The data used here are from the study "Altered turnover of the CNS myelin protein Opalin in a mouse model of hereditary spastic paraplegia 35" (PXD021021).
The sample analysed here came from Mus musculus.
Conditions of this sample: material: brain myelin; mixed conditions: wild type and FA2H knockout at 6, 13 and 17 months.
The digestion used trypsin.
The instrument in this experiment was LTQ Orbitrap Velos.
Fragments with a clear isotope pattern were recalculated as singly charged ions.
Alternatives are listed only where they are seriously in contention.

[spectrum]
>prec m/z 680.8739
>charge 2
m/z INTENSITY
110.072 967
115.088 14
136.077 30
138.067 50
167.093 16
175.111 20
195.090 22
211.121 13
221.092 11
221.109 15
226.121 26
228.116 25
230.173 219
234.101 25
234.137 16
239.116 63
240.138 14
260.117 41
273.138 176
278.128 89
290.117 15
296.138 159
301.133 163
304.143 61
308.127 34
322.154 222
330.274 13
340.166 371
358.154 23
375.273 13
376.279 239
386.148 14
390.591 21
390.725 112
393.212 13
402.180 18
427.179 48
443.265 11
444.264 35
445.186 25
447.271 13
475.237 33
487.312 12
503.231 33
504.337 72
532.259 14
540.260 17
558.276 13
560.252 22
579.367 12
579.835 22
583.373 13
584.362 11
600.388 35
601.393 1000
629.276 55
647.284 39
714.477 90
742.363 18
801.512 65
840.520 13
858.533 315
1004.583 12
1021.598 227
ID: TTHYGSLPQK[+229.1629]
Match confidence: 99%
Modified residues: a TMT 6/10/11-plex tag on K10
Formula: C58[13C]4H98N15[15N]O18
Calculated monoisotopic mass: 1359.7350 Da
Explained intensity: 83%
Backbone bonds with an ion: 8 of 9
Residues the ladder does not order: none
Peak annotations:
  376.279 y1 +K[+229.1629]
  504.337 y2 +Q
  601.393 y3 +P
  714.477 y4 +L
  801.512 y5 +S
  858.533 y6 +G
  1021.598 y7 +Y
  579.835 y8 2+ +H
  340.166 b3 +TTH
  503.231 b4 +Y
  560.252 b5 +G
  647.284 b6 +S
  487.312 y2-NH3
  584.362 y3-NH3
  840.520 y6-H2O
  322.154 b3-H2O
  629.276 b6-H2O
  742.363 b7-H2O
  175.111 a2
  475.237 a4
  532.259 a5
  211.121 TH-CO internal
  226.121 PQ internal
  239.116 TH internal
  273.138 HY-CO internal
  290.117 YGS-H2O internal
  301.133 HY internal
  308.127 YGS internal
  358.154 HYG internal
  402.180 THY internal
  445.186 HYGS internal
  110.072 imm. H
  136.077 imm. Y
  230.173 whole tag